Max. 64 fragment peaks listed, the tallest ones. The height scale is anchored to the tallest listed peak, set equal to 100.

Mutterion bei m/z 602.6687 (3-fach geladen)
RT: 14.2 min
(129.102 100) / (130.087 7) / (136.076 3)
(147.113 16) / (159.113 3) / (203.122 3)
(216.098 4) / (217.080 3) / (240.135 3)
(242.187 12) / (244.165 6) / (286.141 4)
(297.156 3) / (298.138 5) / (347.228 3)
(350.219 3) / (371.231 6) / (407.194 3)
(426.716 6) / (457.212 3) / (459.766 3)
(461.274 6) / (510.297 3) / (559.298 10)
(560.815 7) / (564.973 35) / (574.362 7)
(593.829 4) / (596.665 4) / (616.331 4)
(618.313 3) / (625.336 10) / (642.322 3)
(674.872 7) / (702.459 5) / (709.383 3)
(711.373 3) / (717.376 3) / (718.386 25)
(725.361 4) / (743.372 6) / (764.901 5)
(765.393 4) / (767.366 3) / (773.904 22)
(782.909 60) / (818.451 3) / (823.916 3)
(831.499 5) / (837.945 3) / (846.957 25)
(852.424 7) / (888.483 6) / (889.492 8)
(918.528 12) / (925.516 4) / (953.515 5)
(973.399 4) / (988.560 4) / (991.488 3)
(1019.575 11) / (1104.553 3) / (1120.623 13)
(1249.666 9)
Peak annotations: 147.113 y1 +K, 347.228 y3 +SI, 461.274 y4 +N, 574.362 y5 +I, 702.459 y6 +K, 831.499 y7 +E, 918.528 y8 +S, 459.766 y8++, 1019.575 y9 +T, 510.297 y9++, 1120.623 y10 +T, 560.815 y10++, 1249.666 y11 +E, 625.336 y11++, 674.872 y12++ +V, 718.386 y13++ +S, 782.909 y14++ +E, 846.957 y15++ +K, 564.973 y15+++, 242.187 b2 +IK, 371.231 b3 +E, 1104.553 b10, 773.904 b14++, 129.102 y1-H2O, 130.087 y1-NH3, 616.331 y11-H2O++, 709.383 y13-H2O++, 837.945 y15-H2O++, 764.901 b14-H2O++, 765.393 b14-NH3++, 596.665 parent-H2O+++
First choice: IKESVETTSEKINSIK - 99%
Mods: none
Monoisotopic mass: 1804.9782 Da
Precursor error: +3.4 ppm
Explained intensity: 76%
Cleavages seen: 15 of 15
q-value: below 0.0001
Protein's organism: Methanococcus maripaludis
Measured neutral mass: 1804.984 Da

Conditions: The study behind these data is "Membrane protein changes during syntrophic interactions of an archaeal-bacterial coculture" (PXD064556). Species in the dataset: Nitratidesulfovibrio vulgaris str. Hildenborough and Methanococcus maripaludis S2. Stationary-phase cells pelleted, washed, sonicated in Tris; 100 µg protein reduced, alkylated and trypsin-digested by protein aggregation capture; peptides analysed by EASY nanoLC1000 with Orbitrap Exploris 480 MS/MS, label-free. Recorded for this sample: treatment: monoculture; material: whole cells; medium: CCMA medium, anaerobic, 37 °C; time: stationary phase. Digestion enzyme: trypsin. Run on Orbitrap Exploris 480, fragmented with HCD.